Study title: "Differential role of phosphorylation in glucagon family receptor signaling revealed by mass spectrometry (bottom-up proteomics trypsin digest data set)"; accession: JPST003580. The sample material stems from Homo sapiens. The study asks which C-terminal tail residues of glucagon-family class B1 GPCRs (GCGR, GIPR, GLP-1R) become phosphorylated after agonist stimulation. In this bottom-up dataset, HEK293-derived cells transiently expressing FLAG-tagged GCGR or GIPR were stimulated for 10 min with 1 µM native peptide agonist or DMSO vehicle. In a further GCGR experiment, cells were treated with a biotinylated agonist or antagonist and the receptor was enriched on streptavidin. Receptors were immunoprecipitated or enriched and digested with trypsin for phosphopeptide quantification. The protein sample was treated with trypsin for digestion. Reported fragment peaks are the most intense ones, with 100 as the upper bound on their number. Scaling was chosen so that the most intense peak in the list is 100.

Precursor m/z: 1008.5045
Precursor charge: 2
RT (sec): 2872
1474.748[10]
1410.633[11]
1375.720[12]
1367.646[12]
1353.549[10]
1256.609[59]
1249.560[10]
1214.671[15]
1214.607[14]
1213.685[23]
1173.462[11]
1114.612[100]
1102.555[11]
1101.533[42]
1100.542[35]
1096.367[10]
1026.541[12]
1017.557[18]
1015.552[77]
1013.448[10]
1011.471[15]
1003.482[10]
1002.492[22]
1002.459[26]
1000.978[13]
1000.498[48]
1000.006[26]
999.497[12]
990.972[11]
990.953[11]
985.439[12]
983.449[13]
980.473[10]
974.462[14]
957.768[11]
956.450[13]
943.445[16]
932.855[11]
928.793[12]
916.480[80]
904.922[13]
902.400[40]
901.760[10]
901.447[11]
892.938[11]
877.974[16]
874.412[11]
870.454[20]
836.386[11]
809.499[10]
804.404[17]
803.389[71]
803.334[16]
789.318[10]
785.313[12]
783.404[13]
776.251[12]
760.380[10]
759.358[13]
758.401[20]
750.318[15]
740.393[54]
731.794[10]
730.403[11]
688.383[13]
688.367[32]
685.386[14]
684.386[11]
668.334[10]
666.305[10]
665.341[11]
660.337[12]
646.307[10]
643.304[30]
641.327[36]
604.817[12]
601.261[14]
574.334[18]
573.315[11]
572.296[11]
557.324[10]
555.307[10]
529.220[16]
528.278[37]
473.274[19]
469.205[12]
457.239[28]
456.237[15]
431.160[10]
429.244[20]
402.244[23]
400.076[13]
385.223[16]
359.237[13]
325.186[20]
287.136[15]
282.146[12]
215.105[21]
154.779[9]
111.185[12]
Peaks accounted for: y3 (402.24), y4 (473.27), y5 (574.33), y6 (688.37), y7 (803.39), y8 (916.48), y9 (1015.55), y10 (1114.61), y11 (1213.69), y16 2+ (901.45), b4 (457.24), b5 (528.28), b6 (643.30), b7 (803.33), b8 (902.40), b10 (1100.54), y3-NH3 (385.22), y16-NH3 2+ (892.94), y17-NH3 2+ (943.45), b3-H2O (325.19), b7-H2O (785.31), b9-H2O (983.45), a4 (429.24), p-H2O 2+ (999.50), p-NH3 2+ (1000.01), internal NTA (287.14)
Best candidate: LTQNADC[Carbamidomethyl]VVVLDNTALNR, probability 0.99
Chemical formula: C83H142N26O30S | Theoretical neutral mass: 2015.0106 Da | Error: -8.0 ppm | Intensity explained: 42% | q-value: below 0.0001 | Measured neutral mass: 2014.994 Da | Order not fixed by the main ion series: L1-T2, Q3-N4, L16-R18